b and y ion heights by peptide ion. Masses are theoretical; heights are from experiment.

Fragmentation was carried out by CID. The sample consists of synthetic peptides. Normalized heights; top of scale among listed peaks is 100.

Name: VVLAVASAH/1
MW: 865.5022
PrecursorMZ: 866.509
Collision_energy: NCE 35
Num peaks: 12
312.228 9 b3
314.146 30 y3
383.265 42 b4
385.183 55 y4
482.334 39 b5
484.251 42 y5
553.371 58 b6
555.289 45 y6
640.403 45 b7
668.373 45 y7
711.440 100 b8
767.441 6 y8

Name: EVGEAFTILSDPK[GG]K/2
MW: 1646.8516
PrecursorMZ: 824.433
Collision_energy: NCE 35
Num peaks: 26
286.140 1 b3
389.251 5 y2
415.182 4 b4
457.769 2 y7++
486.303 100 y3
508.293 1 y8++
601.330 39 y4
617.346 5 y10++
633.288 10 b6
681.867 11 y11++
688.362 73 y5
710.378 42 y12++
734.336 12 b7
751.380 1 b13++
759.912 11 y13++
801.446 90 y6
847.420 12 b8
914.531 33 y7
960.504 17 b9
1015.578 53 y8
1047.536 10 b10
1162.563 54 b11
1233.684 22 y10
1362.726 2 y11
1419.748 5 y12
1501.753 7 b13

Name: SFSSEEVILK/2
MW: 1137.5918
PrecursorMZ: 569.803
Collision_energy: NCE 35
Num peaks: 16
235.108 29 b2
260.197 6 y2
322.140 6 b3
373.281 9 y3
452.753 5 y8++
472.349 6 y4
526.287 4 y9++
538.214 4 b5
601.392 8 y5
667.257 2 b6
730.435 8 y6
766.325 4 b7
817.467 16 y7
879.409 6 b8
904.499 100 y8
992.494 6 b9

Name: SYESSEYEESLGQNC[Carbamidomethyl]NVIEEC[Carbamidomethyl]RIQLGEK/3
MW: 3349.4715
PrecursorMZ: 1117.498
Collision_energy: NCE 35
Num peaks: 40
380.145 2 b3
422.256 2 y7++
446.261 2 y4
502.271 3 y8++
566.793 4 y9++
631.314 11 y10++
683.252 2 b6
687.856 17 y11++
737.390 3 y12++
794.412 8 y13++
846.315 2 b7
874.427 11 y14++
931.448 30 y15++
975.358 3 b8
995.478 14 y16++
1003.535 2 y8
1023.988 100 y17++
1080.530 23 y18++
1104.400 4 b9
1132.578 2 y9
1188.568 28 y20++
1191.432 4 b10
1253.089 30 y21++
1261.620 1 y10
1304.516 5 b11
1332.545 1 b22++
1334.621 32 y22++
1361.538 3 b12
1374.705 2 y11
1389.087 3 b23++
1399.142 10 y23++
1442.658 12 y24++
1453.116 3 b24++
1486.174 18 y25++
1489.597 5 b13
1509.658 1 b25++
1550.695 9 y26++
1602.690 2 b27++
1603.639 3 b14
1976.781 2 b17